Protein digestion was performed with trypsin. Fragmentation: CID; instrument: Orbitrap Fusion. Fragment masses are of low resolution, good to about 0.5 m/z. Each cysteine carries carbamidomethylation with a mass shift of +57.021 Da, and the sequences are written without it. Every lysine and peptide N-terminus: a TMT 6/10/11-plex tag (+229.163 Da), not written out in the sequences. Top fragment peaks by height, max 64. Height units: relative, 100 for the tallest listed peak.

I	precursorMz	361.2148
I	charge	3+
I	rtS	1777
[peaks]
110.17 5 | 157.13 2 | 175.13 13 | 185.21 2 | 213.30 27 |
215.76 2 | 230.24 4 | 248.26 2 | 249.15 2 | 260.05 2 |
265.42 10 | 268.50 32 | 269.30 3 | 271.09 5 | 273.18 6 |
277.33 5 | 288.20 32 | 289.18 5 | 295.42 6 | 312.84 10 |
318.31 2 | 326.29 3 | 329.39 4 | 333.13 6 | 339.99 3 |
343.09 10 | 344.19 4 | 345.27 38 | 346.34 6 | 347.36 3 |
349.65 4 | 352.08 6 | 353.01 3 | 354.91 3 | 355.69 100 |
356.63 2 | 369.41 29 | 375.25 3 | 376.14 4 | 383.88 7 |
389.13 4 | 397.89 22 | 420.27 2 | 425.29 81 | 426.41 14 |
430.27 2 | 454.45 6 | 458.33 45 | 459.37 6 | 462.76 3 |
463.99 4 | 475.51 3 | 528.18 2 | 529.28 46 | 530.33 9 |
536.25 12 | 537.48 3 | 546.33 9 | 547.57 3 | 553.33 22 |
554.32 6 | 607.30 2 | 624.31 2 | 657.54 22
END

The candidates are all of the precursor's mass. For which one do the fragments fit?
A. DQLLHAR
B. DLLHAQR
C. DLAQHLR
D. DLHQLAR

C, that is, DLAQHLR. The matched b and y ions number 5 for A, 8 for B, 15 for C and 7 for D.

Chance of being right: 99%
Peaks accounted for:
- 110.17: imm H
- 157.13: y1-H2O
- 175.13: y1
- 213.30: y3(2+)
- 265.42: b3(2+)
- 277.33: y4(2+)
- 288.20: y2
- 312.84: y5(2+)
- 345.27: b1
- 369.41: y6(2+)
- 397.89: b5(2+)
- 425.29: y3
- 426.41: y3 iso1
- 458.33: b2
- 459.37: b2 iso1
- 529.28: b3
- 530.33: b3 iso1
- 553.33: y4
- 554.32: y4 iso1
- 624.31: y5
- 657.54: b4